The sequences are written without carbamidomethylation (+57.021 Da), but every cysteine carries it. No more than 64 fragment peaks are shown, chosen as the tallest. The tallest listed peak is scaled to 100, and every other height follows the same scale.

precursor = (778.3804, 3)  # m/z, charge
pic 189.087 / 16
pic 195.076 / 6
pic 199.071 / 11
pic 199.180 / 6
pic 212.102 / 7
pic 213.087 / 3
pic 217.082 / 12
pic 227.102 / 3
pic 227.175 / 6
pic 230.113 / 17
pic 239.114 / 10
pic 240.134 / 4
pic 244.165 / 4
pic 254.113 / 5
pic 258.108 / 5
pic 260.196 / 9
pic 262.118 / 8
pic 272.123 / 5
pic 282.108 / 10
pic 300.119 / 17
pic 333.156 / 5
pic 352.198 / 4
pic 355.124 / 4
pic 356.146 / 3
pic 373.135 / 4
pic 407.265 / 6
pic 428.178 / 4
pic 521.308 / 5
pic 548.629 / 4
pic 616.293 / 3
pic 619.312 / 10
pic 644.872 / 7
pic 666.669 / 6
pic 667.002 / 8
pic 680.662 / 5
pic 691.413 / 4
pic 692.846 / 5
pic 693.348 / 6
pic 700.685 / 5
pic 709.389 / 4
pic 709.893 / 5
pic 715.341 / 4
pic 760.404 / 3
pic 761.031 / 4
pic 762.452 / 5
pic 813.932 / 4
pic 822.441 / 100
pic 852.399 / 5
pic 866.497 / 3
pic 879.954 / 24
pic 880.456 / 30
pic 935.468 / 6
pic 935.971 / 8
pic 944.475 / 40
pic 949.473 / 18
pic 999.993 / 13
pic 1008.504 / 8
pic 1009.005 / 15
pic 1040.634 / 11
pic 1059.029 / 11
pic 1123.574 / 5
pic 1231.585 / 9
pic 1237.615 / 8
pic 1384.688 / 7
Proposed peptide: DTTQEDPEEVRAAEAGLNFIK, 99%
Formula: C99H157N27O38
Precursor mass error: +0.5 ppm
Bonds covered: 12 of 20
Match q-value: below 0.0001
From protein: Succinate--CoA ligase [ADP-forming] subunit beta, mitochondrial (CTHT_0005390, G0RY46)
Organism: Chaetomium thermophilum
Measured neutral mass: 2332.119 Da
Interpreted peaks: 189.087 a_2, 199.071 b_2-H2O, 212.102 int(TQ-H2O), 213.087 int(DP), 217.082 b_2, 227.102 int(PE), 230.113 int(TQ), 254.113 int(AAE-H2O), 258.108 int(QE), 260.196 y_2, 262.118 int(NF), 272.123 int(AAE), 300.119 b_3-H2O, 355.124 int(QED-H2O), 356.146 int(PEE), 373.135 int(QED), 407.265 y_3, 428.178 b_4-H2O, 521.308 y_4, 644.872 y_12²⁺, 691.413 y_6, 709.389 y_13²⁺, 709.893 y_13²⁺+i, 762.452 y_7, 813.932 y_15-NH3²⁺, 822.441 y_15²⁺, 879.954 y_16²⁺, 880.456 y_16²⁺+i, 935.468 y_17-H2O²⁺, 935.971 y_17-NH3²⁺, 944.475 y_17²⁺, 999.993 y_18-NH3²⁺, 1008.504 y_18²⁺, 1009.005 y_18²⁺+i, 1059.029 y_19²⁺

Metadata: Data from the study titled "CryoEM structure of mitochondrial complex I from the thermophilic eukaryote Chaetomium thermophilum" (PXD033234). Source organism: Thermochaetoides thermophila. The sample: material: purified mitochondrial complex I. Enzyme: trypsin. Fragmentation was carried out by HCD, with Orbitrap Fusion Lumos as the instrument.